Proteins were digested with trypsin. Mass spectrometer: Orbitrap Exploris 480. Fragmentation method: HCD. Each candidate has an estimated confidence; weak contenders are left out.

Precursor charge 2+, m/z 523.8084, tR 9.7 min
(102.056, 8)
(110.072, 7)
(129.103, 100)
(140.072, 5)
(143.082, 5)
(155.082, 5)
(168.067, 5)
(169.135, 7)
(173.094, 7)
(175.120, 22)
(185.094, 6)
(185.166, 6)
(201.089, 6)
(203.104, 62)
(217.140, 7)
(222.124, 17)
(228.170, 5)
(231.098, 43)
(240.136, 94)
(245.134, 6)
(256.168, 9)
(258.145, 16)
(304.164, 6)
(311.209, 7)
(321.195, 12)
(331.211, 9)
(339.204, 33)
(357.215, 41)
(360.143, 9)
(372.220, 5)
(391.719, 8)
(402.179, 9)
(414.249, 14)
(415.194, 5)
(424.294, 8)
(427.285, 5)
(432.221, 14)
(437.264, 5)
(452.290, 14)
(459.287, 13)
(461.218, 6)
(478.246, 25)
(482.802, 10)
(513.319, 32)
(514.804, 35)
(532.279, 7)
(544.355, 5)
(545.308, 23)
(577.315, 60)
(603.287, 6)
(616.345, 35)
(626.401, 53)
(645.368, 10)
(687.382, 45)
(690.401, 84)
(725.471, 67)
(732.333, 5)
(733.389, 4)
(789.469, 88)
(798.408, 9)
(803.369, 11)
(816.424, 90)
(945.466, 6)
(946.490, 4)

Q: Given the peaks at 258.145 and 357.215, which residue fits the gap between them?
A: The separation is 99.070, consistent with valine (V) at residue mass 99.068.

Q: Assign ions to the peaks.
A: 175.120 [y1+ +R]; 331.211 [y3+ +GV]; 478.246 [y4+ +M(ox)]; 577.315 [y5+ +V]; 690.401 [y6+ +I]; 789.469 [y7+ +V]; 459.287 [y8++ +K]; 258.145 [b2+ +EK]; 357.215 [b3+ +V]; 414.249 [y4-CH4SO+]; 461.218 [y4-NH3+]; 513.319 [y5-CH4SO+]; 626.401 [y6-CH4SO+]; 725.471 [y7-CH4SO+]; 427.285 [y8-CH4SO++]; 240.136 [b2-H2O+]; 339.204 [b3-H2O+]; 452.290 [b4-H2O+]; 102.056 [a1+]; 514.804 [prec-H2O++]

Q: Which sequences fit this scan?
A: {"EKVIVM(ox)GVR": "firm, 99%"}

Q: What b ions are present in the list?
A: b2 and b3.

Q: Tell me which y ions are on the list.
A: y1, y3, y4, y5, y6, y7 and y8.

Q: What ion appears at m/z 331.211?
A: m/z 331.211 corresponds to y3+, i.e. the last 3 residues (GVR), charge 1+.